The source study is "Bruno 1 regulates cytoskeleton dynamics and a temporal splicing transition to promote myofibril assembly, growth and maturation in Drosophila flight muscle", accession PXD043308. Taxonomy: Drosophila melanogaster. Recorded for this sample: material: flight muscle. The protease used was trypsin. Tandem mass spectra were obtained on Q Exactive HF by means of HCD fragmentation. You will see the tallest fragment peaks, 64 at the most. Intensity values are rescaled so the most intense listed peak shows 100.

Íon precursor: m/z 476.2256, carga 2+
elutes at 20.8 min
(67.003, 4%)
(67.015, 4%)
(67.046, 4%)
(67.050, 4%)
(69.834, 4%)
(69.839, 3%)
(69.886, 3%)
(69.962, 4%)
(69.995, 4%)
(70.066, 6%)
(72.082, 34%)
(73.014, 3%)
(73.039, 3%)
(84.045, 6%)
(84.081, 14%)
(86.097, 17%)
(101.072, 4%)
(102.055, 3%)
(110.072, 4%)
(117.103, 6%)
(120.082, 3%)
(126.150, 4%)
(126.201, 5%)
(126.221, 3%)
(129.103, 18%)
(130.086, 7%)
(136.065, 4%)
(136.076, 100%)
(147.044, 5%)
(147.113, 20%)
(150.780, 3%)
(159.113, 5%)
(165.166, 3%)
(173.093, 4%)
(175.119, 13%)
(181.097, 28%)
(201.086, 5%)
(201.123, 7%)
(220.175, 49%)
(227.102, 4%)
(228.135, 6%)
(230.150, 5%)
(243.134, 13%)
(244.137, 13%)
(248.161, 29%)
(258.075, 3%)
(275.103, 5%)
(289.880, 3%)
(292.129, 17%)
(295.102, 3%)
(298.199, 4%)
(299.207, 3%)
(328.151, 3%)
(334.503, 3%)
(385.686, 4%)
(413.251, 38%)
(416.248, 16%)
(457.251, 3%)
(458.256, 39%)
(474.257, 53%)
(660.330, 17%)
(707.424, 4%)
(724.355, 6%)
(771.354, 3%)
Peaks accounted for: 147.113 = y1+, 248.161 = y2+, 474.257 = y4+, 292.129 = b2+, 129.103 = y1-H2O+, 130.086 = y1-NH3+, 230.150 = y2-H2O+, 771.354 = y7-NH3+, 385.686 = y7-H2O++, 275.103 = b2-NH3+, 328.151 = internal-PET, 70.066 = immonium P, 84.045 = immonium E-H2O, 84.081 = immonium K-NH3, 101.072 = immonium Q, 102.055 = immonium E, 136.076 = immonium Y
Peptide: YQADPETK, 95%
PTMs: none
Theoretical neutral mass: 950.4345 Da
Precursor error: +2.2 ppm
Share of listed intensity explained: 41%
Cleavages seen: 4 of 7
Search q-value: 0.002
Neutral mass: 950.437 Da